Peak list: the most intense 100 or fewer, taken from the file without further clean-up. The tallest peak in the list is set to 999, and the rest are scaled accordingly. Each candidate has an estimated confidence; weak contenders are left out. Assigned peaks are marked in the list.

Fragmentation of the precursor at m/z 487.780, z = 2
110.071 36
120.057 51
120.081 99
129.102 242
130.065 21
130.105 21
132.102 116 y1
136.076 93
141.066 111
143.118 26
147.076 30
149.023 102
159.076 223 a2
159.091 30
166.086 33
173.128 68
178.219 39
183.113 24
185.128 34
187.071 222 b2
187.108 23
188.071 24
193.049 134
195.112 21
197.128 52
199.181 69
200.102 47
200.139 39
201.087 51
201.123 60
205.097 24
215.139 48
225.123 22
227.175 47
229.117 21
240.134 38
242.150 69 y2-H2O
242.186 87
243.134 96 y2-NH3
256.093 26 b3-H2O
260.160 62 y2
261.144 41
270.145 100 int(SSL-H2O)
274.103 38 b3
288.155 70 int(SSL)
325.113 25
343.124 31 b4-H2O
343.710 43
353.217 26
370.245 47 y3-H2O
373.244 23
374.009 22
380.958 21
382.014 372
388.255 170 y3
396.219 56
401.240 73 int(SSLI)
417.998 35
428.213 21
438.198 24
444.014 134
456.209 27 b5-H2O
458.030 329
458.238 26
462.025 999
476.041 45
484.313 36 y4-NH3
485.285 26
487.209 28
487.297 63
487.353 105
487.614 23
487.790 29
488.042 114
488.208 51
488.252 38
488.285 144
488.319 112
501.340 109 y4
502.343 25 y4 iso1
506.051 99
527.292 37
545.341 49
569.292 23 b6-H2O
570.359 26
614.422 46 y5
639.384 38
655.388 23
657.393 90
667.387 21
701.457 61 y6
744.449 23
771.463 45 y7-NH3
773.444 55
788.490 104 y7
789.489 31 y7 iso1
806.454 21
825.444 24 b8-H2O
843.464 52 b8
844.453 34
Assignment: GESSLIKQL 99%
Chemical formula: C42H75N11O15; Backbone bonds with an ion: 7 of 8; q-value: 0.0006; Neutral mass: 973.545 Da; Residues whose order the peaks leave open: G1-E2

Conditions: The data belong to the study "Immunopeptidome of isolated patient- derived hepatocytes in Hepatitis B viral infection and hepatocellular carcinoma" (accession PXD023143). The sample was sourced from Homo sapiens. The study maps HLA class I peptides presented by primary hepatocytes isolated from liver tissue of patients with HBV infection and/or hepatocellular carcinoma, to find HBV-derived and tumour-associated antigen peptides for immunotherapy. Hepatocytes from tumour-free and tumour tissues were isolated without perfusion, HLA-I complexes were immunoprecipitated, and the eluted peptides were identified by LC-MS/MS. Conditions of this sample: extract: HLA-I bound peptides (immunoprecipitation). No protease was added before measurement. The peptide ions were fragmented by HCD; the mass spectrometer was Orbitrap Fusion Lumos.